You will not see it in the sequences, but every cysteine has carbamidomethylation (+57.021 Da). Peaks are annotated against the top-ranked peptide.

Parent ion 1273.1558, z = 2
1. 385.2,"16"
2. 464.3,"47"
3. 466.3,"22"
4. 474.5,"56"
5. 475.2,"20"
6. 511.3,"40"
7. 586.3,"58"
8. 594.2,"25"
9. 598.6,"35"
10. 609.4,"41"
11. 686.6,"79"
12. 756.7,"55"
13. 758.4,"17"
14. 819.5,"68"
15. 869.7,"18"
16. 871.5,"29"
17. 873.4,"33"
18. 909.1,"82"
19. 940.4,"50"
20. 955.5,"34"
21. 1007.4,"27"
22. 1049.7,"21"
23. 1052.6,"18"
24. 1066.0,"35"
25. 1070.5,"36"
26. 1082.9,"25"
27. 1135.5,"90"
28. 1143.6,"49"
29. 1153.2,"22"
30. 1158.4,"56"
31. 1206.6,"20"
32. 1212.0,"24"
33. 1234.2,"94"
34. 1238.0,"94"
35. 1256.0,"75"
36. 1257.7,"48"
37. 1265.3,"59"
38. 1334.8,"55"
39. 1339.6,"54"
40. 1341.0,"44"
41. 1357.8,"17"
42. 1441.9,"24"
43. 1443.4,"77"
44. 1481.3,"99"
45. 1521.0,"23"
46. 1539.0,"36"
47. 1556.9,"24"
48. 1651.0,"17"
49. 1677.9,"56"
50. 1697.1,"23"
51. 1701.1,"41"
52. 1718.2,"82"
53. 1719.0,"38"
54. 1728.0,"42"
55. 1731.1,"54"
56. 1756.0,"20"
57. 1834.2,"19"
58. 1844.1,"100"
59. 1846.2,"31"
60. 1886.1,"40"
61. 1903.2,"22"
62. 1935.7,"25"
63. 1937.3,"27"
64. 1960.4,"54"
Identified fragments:
y5: 586.3
y7: 756.7
y8: 869.7
y10: 1082.9
y20(2+): 1158.4
b10: 1206.6
y11: 1212.0
b11: 1334.8
y15: 1718.2
Sequence: TEFSFTDYNTKENVLAVLANIR (prob. 0.90)
Modifications: none; Elemental formula: C114H177N29O37; Theoretical neutral mass: 2544.2860 Da; Precursor error: +4.3 ppm; Matched intensity: 14%; Bond coverage: 8 of 21; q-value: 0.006; Protein match: Cochlin (Coch, Q62507); Protein positions: 419-440; Organism: Mus musculus; Order not shown by the fragments: T1-E2, F3-D7, Y8-T10, N13-V14, A16-V17, L18-R22

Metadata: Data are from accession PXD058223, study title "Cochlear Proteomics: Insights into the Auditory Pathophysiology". The sample derives from Mus musculus. Conditions of this sample: strain: BALB/c; material: cochlea. The protein sample was treated with trypsin for digestion. Spectra from LTQ Orbitrap Velos, fragmentation method CID. Fragments were measured at unit resolution, so match them within 0.5 m/z.